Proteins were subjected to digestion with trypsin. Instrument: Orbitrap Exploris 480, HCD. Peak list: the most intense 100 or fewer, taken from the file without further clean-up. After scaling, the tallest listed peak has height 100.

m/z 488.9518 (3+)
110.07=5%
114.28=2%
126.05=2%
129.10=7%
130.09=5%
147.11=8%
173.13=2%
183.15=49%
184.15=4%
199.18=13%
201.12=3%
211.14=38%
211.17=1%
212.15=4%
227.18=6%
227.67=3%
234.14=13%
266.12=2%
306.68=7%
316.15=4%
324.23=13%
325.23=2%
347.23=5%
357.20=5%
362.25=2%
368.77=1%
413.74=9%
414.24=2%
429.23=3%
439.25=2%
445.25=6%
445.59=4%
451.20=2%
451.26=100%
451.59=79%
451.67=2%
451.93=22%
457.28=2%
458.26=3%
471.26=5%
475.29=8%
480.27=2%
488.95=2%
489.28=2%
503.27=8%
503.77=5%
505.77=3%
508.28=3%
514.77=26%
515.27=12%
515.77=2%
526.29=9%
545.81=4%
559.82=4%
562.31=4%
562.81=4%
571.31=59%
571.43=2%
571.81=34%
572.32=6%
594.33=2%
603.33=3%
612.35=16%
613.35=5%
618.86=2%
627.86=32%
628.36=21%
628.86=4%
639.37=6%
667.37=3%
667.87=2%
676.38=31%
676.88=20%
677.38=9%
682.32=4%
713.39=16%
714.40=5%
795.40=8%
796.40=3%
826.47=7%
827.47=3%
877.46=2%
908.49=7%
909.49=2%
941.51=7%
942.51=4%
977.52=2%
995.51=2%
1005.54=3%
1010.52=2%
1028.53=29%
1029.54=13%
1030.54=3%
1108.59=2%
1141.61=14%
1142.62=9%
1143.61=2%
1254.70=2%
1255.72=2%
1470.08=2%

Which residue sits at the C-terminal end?
Lysine, symbol K.

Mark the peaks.
147.11	y1 +K
234.14	y2 +S
347.23	y3 +I
475.29	y4 +Q
612.35	y5 +H
306.68	y5^2
713.39	y6 +T
357.20	y6^2
826.47	y7 +L
413.74	y7^2
941.51	y8 +D
471.26	y8^2
1028.53	y9 +S
514.77	y9^2
1141.61	y10 +L
571.31	y10^2
1254.70	y11 +L
627.86	y11^2
676.38	y12^2 +P
451.26	y12^3
211.14	b2 +IP
324.23	b3 +L
639.37	b6 +LSD
559.82	b10^2
129.10	y1-H2O
130.09	y1-NH3
457.28	y4-H2O
458.26	y4-NH3
594.33	y5-H2O
1010.52	y9-H2O
505.77	y9-H2O^2
562.31	y10-H2O^2
562.81	y10-NH3^2
618.86	y11-H2O^2
667.37	y12-H2O^2
183.15	a2
488.95	precursor^3
173.13	internal LS-CO
199.18	internal LL-CO
201.12	internal LS
227.18	internal LL
266.12	internal HQ
316.15	internal LSD
429.23	internal LLSD
526.29	internal PLLSD
110.07	immonium H
184.15	a2 isotope
212.15	b2 isotope
325.23	b3 isotope
414.24	y7^2 isotope
451.59	y12^3 isotope
451.93	y12^3 2nd isotope
489.28	precursor^3 isotope
515.27	y9^2 isotope
515.77	y9^2 2nd isotope
571.81	y10^2 isotope
572.32	y10^2 2nd isotope
613.35	y5 isotope
628.36	y11^2 isotope
628.86	y11^2 2nd isotope
667.87	y12-H2O^2 isotope
676.88	y12^2 isotope
677.38	y12^2 2nd isotope
714.40	y6 isotope
827.47	y7 isotope
942.51	y8 isotope
1029.54	y9 isotope
1030.54	y9 2nd isotope
1142.62	y10 isotope
1143.61	y10 2nd isotope

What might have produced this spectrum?
IPLLSDLTHQISK
Reliability: high, 99%